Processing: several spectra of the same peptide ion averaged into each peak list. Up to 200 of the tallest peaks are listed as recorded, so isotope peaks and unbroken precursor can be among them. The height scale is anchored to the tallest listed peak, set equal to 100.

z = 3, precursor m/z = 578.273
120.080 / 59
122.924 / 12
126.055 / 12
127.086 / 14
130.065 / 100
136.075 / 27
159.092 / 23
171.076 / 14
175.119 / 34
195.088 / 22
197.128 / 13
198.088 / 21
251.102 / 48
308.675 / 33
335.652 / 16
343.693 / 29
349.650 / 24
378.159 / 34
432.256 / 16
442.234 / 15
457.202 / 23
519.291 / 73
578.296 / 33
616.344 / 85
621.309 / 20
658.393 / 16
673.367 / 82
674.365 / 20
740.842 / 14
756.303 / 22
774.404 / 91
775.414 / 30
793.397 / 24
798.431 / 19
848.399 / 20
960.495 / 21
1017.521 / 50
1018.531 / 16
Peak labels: 175.12 = y1+, 432.26 = y4+, 519.29 = y5+, 616.34 = y6+, 308.68 = y6++, 673.37 = y7+, 774.40 = y8+, 960.50 = y9+, 1017.52 = y10+, 621.31 = y12++, 198.09 = b2-H2O+, 349.65 = b6-H2O++, 756.30 = b7-NH3+, 378.16 = b7-H2O++, 195.09 = int HG, 442.23 = int PSTGV, 120.08 = immonium F, 159.09 = immonium W, 674.37 = y7+ 13C, 775.41 = y8+ 13C, 1018.53 = y10+ 13C
Proposed peptides:
  QSEFSHGWTGPSTGVR (prob. 99%)
Modifications: none; Formula: C75H109N23O25; Calculated monoisotopic mass: 1731.7965 Da; Explained intensity: 65%; Cleavages seen: 9 of 15

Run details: Sample source (organism): Homo sapiens. Tandem mass spectra were obtained by HCD.